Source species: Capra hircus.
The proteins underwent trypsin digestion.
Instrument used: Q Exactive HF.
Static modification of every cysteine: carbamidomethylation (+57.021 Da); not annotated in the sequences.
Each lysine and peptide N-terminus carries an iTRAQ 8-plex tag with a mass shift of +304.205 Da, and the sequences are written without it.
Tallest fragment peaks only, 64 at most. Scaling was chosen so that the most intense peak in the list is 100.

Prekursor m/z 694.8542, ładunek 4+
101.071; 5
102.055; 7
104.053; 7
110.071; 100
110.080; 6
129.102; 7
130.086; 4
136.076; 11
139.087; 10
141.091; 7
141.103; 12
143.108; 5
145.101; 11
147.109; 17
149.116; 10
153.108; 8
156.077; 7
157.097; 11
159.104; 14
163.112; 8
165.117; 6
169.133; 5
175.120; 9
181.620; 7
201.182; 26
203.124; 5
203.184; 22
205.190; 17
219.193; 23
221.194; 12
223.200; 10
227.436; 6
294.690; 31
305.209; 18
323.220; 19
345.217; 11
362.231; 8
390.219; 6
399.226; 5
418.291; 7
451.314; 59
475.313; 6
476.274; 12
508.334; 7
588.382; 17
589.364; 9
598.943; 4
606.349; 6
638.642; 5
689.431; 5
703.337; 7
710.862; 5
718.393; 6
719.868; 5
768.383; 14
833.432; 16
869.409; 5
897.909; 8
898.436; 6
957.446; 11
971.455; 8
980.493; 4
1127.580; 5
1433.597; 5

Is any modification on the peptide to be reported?
Modifications to report: none.

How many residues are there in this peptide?
18 residues in total.

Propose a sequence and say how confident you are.
* GNLEDFFHRNSDGFFTHK, almost certain

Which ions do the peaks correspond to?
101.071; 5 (unassigned)
102.055; 7 (E immonium)
104.053; 7 (unassigned)
110.071; 100 (H immonium)
110.080; 6 (unassigned)
129.102; 7 (unassigned)
130.086; 4 (unassigned)
136.076; 11 (unassigned)
139.087; 10 (unassigned)
141.091; 7 (unassigned)
141.103; 12 (unassigned)
143.108; 5 (unassigned)
145.101; 11 (unassigned)
147.109; 17 (unassigned)
149.116; 10 (unassigned)
153.108; 8 (unassigned)
156.077; 7 (unassigned)
157.097; 11 (unassigned)
159.104; 14 (unassigned)
163.112; 8 (unassigned)
165.117; 6 (unassigned)
169.133; 5 (unassigned)
175.120; 9 (unassigned)
181.620; 7 (unassigned)
201.182; 26 (unassigned)
203.124; 5 (unassigned)
203.184; 22 (unassigned)
205.190; 17 (unassigned)
219.193; 23 (unassigned)
221.194; 12 (unassigned)
223.200; 10 (unassigned)
227.436; 6 (unassigned)
294.690; 31 (y2 2+)
305.209; 18 (intact tag)
323.220; 19 (unassigned)
345.217; 11 (y3 2+)
362.231; 8 (b1)
390.219; 6 (unassigned)
399.226; 5 (unassigned)
418.291; 7 (unassigned)
451.314; 59 (y1)
475.313; 6 (unassigned)
476.274; 12 (b2)
508.334; 7 (unassigned)
588.382; 17 (y2)
589.364; 9 (b3)
598.943; 4 (unassigned)
606.349; 6 (unassigned)
638.642; 5 (unassigned)
689.431; 5 (y3)
703.337; 7 (unassigned)
710.862; 5 (b9 2+)
718.393; 6 (b4)
719.868; 5 (unassigned)
768.383; 14 (unassigned)
833.432; 16 (b5)
869.409; 5 (unassigned)
897.909; 8 (unassigned)
898.436; 6 (unassigned)
957.446; 11 (unassigned)
971.455; 8 (unassigned)
980.493; 4 (b6)
1127.580; 5 (b7)
1433.597; 5 (unassigned)

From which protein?
Fibrinogen alpha chain (A0A8C2RG60), residues 520 to 537 (shared; other genes: 2).

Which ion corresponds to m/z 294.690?
The peak at m/z 294.690 is the ion y2 2+, which here means the last 2 residues (HK), charge 2+.

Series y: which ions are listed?
y1, y2 and y3.